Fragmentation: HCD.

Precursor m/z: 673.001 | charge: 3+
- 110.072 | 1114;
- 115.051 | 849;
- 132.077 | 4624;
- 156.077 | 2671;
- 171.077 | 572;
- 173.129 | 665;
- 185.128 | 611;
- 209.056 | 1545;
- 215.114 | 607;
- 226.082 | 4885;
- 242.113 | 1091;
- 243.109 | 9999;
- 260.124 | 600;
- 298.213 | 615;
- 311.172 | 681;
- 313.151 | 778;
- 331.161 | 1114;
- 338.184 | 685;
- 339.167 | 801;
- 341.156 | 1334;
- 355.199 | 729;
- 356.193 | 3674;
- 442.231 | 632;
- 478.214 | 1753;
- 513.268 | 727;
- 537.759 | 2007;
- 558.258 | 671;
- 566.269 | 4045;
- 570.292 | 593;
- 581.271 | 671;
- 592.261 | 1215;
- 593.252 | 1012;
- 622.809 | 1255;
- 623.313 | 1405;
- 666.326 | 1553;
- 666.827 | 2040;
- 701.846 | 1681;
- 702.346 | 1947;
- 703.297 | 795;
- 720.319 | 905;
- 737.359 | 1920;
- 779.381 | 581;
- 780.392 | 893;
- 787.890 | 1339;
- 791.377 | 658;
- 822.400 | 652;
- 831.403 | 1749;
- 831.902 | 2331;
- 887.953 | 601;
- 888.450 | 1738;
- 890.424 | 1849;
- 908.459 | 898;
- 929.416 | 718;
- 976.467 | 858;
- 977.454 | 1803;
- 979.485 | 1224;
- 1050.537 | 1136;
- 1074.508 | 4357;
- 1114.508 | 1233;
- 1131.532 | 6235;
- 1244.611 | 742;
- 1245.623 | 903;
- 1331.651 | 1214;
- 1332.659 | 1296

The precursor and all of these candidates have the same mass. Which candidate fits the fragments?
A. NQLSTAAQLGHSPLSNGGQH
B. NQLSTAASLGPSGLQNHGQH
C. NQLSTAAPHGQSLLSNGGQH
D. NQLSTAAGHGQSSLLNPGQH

B

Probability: 99%
Identified fragments: 156.08 is y1 +H, 341.16 is y3 +GQ, 478.21 is y4 +H, 592.26 is y5 +N, 720.32 is y6 +Q, 890.42 is y8 +GL, 977.45 is y9 +S, 1074.51 is y10 +P, 537.76 is y10++, 1131.53 is y11 +G, 566.27 is y11++, 1244.61 is y12 +L, 622.81 is y12++, 1331.65 is y13 +S, 666.33 is y13++, 701.85 is y14++ +A, 737.36 is y15++ +A, 787.89 is y16++ +T, 831.40 is y17++ +S, 887.95 is y18++ +L, 243.11 is b2 +NQ, 356.19 is b3 +L, 703.30 is y6-NH3, 1114.51 is y11-NH3, 779.38 is y16-NH3++, 822.40 is y17-H2O++, 226.08 is b2-NH3, 338.18 is b3-H2O, 339.17 is b3-NH3, 215.11 is a2, 242.11 is internal-GPS, 260.12 is internal-STA, 331.16 is internal-STAA, 355.20 is internal-SLGP, 110.07 is imm(H), 623.31 is y12++ iso1, 666.83 is y13++ iso1, 702.35 is y14++ iso1, 831.90 is y17++ iso1, 1245.62 is y12 iso1, 1332.66 is y13 iso1